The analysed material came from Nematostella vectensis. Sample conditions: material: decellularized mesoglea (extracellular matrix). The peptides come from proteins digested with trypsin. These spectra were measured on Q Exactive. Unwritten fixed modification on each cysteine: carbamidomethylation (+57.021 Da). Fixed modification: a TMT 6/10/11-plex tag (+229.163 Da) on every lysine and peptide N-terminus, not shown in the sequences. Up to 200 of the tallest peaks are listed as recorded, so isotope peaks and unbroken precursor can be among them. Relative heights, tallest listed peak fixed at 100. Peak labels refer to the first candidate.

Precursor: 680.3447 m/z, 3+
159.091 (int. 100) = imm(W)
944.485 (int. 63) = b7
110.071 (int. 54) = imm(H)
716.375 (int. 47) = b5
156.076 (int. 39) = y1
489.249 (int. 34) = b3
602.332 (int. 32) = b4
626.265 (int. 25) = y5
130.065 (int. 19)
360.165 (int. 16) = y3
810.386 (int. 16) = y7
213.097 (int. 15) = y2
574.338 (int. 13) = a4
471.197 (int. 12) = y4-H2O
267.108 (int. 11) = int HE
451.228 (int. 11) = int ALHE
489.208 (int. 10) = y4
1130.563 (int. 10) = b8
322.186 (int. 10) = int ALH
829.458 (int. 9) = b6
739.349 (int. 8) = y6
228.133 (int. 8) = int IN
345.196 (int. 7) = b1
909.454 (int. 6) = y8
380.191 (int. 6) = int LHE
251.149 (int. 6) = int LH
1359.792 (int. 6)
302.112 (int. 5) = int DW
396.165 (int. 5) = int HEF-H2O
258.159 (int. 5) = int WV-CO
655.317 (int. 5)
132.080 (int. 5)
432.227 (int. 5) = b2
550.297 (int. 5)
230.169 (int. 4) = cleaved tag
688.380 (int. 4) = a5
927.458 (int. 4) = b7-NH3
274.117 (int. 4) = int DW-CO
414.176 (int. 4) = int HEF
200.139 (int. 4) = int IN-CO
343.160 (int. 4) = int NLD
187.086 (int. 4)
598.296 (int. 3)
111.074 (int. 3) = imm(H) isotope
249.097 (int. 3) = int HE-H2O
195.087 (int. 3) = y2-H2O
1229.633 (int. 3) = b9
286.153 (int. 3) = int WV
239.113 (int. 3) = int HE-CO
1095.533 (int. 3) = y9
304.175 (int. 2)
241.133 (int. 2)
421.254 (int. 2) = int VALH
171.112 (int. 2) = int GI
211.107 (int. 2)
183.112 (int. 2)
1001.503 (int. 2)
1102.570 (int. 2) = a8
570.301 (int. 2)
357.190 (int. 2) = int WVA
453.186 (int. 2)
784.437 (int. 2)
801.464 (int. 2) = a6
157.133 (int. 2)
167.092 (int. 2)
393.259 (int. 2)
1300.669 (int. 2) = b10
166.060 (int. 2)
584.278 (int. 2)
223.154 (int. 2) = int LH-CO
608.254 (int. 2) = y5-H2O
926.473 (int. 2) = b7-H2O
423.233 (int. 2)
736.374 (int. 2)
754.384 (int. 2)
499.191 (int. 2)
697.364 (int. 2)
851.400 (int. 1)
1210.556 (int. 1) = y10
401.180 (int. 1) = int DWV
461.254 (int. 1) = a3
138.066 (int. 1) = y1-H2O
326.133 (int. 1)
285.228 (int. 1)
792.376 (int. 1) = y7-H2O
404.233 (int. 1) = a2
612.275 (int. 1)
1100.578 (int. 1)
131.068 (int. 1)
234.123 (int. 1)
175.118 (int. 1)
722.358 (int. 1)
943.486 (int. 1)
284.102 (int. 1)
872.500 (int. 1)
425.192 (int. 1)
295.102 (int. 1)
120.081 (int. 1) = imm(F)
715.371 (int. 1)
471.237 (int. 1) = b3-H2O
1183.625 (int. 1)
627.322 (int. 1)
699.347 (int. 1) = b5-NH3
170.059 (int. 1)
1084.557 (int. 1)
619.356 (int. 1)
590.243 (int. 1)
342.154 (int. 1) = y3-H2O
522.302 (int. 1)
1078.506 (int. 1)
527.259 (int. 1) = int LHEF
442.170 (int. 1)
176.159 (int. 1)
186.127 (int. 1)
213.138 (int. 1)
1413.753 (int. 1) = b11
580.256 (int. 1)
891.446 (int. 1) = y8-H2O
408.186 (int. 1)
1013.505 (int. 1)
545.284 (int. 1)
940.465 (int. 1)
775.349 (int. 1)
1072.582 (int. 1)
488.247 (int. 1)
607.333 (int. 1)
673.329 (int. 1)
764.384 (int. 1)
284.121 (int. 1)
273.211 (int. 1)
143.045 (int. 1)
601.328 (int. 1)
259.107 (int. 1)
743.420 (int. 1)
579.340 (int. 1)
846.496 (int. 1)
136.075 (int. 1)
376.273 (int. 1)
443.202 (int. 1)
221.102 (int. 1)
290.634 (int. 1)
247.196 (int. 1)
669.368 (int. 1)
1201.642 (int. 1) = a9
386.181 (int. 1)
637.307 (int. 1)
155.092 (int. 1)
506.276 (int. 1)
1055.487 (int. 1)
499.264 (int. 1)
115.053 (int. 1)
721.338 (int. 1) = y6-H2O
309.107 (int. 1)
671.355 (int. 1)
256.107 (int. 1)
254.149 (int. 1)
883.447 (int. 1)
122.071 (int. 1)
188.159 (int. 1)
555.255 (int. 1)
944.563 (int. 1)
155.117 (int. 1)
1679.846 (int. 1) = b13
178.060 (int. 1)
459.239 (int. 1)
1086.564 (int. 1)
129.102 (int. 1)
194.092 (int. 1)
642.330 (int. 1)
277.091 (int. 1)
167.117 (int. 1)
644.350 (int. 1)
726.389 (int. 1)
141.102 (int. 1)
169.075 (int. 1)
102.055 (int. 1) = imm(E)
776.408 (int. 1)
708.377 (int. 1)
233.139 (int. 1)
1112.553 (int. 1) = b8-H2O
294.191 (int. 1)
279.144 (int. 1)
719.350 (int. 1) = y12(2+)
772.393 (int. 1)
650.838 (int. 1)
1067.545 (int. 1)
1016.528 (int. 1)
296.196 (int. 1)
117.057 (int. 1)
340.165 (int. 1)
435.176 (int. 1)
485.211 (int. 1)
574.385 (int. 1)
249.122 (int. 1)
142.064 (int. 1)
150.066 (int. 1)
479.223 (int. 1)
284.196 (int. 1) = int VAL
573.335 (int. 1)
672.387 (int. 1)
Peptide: DSGINLDWVALHEFGH
Confidence in the match: almost certain
Formula: C90[13C]4H136N23[15N]O27; Monoisotopic mass: 2038.0111 Da; Mass error: +0.6 ppm; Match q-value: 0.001; Protein: Peptidase metallopeptidase domain-containing protein (NEMVEDRAFT_v1g83189, A7RJ22); Protein's organism: Nematostella vectensis; Residues whose order the peaks leave open: none